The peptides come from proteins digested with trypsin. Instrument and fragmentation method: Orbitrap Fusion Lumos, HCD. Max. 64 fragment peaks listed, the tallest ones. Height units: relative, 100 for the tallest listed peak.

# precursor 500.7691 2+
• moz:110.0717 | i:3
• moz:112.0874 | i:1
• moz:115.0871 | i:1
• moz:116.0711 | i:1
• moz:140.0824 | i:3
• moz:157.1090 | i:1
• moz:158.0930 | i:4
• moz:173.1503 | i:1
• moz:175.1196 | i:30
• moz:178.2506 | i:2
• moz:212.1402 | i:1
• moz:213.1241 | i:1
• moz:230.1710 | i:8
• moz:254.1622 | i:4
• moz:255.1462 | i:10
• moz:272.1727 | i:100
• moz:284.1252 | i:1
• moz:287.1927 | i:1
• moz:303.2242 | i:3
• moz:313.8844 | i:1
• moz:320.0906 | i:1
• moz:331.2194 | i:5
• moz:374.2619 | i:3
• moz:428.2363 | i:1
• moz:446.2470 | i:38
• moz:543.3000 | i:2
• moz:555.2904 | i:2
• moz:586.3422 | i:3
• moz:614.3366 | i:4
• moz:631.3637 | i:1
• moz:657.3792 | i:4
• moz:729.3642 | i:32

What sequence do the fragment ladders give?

The 2+ precursor at m/z 500.7691 corresponds to a neutral mass of 999.524 Da.

Stepping through the y ions from the C-terminus, beginning from water plus a proton (19.018):
y1 175.1196: +156.1018 = R
y2 272.1727: +97.0531 = P
y? 555.2904: +283.1177 = a gap, perhaps P + W
Between the last y ion and the whole peptide (MH+): 445.24 = a gap, perhaps D + T, or E + S, after taking off the terminal +229.16

Take a proton (1.007) as the start and read the b series from the N-terminus:
b1 331.2194: +330.2121 = T with the terminal +229.16
b2 446.2470: +115.0276 = D
b3 543.3000: +97.0530 = P
b4 614.3366: +71.0366 = A
b5 729.3642: +115.0276 = D
What remains between the final b ion and the whole peptide (MH+, less water)? 253.16 = a gap, perhaps P + R

The matched sequence, (+229.16)-TDPADPR, has a theoretical mass of 999.519 Da.

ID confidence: firm, 99%
Fragment matches:
m/z 112.0874: immonium R-NH3
m/z 157.1090: y1-H2O
m/z 158.0930: y1-NH3
m/z 175.1196: y1
m/z 230.1710: tag ion
m/z 254.1622: y2-H2O
m/z 255.1462: y2-NH3
m/z 272.1727: y2
m/z 284.1252: int. DPA
m/z 303.2242: a1
m/z 331.2194: b1
m/z 428.2363: b2-H2O
m/z 446.2470: b2
m/z 543.3000: b3
m/z 555.2904: y5
m/z 586.3422: a4
m/z 614.3366: b4
m/z 729.3642: b5